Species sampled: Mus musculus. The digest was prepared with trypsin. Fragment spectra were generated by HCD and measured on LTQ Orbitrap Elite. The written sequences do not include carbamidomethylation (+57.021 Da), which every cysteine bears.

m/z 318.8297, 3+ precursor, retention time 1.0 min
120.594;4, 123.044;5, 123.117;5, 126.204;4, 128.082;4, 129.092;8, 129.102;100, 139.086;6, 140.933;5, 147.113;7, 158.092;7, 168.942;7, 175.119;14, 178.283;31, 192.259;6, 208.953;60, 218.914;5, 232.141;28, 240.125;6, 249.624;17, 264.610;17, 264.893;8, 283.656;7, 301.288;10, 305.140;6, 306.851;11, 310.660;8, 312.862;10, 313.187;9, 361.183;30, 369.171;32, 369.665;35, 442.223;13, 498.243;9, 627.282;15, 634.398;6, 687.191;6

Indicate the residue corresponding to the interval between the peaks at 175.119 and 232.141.
With a residue mass of 57.021, glycine (G) matches the gap of 57.022.

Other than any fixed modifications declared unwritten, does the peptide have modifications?
No reportable modification.

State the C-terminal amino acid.
Arginine (R)

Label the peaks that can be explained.
y1 (175.119) | y2 (232.141) | y3 (361.183) | y4 (498.243) | y4++ (249.624) | y5 (627.282) | y7++ (442.223) | y1-NH3 (158.092) | y5-H2O++ (305.140) | y6-H2O++ (369.171) | y6-NH3++ (369.665)

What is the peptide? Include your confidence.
{"AKQEHEGR": "99%"}

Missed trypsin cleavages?
1 in total, after K2.

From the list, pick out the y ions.
y1, y2, y3, y4, y5 and y7.